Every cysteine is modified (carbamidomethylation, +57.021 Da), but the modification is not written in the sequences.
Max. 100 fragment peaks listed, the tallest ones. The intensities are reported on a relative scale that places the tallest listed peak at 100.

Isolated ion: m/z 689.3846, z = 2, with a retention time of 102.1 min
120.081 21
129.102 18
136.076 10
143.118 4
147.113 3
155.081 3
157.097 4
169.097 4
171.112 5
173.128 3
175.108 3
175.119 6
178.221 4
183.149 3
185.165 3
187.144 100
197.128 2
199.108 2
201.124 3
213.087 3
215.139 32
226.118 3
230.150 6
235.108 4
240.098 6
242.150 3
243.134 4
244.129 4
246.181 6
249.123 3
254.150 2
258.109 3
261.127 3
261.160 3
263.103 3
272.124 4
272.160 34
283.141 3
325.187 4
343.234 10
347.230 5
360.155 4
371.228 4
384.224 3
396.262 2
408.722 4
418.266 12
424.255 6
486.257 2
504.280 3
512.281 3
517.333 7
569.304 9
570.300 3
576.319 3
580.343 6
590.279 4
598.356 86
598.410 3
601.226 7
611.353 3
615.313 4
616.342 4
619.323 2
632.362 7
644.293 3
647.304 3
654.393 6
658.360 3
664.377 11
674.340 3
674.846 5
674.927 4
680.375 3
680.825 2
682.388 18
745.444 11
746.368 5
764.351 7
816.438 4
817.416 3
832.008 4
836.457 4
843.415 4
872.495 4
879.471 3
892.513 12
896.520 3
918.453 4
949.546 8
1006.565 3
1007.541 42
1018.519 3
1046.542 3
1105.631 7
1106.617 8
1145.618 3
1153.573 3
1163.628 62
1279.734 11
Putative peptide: TLGVDFIDVATKV
Posterior probability: 99%
Lower-ranked matches: n/a
Mods: none
Calculated mass: 1376.7551 Da
Bond coverage: 10 of 12
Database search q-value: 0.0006
Source protein: Carbamoyl-phosphate synthase [ammonia], mitochondrial (CPS1, P31327)
Residues: 1270-1282
Organism: Homo sapiens
Peptide ends: one end was not made by the enzyme
Ion assignments: 120.081 = immonium F, 129.102 = int(GV-CO), 143.118 = int(LG-CO), 157.097 = int(GV), 171.112 = int(LG), 187.144 = a2, 197.128 = b2-H2O, 215.139 = b2, 230.150 = int(TK), 235.108 = int(DF-CO), 246.181 = y2, 254.150 = b3-H2O, 261.160 = int(FI), 263.103 = int(DF), 272.124 = int(GVD), 272.160 = b3, 343.234 = a4, 347.230 = y3, 371.228 = b4, 418.266 = y4, 486.257 = b5, 504.280 = y9 2+, 517.333 = y5, 615.313 = b6-H2O, 632.362 = y6, 680.375 = precursor-H2O 2+, 745.444 = y7, 843.415 = b8-H2O, 892.513 = y8, 1007.541 = y9, 1106.617 = y10, 1145.618 = y11-H2O, 1163.628 = y11

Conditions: Taxon: Homo sapiens. The peptides come from proteins digested with trypsin. Instrument = Orbitrap Fusion Lumos; fragmentation = HCD.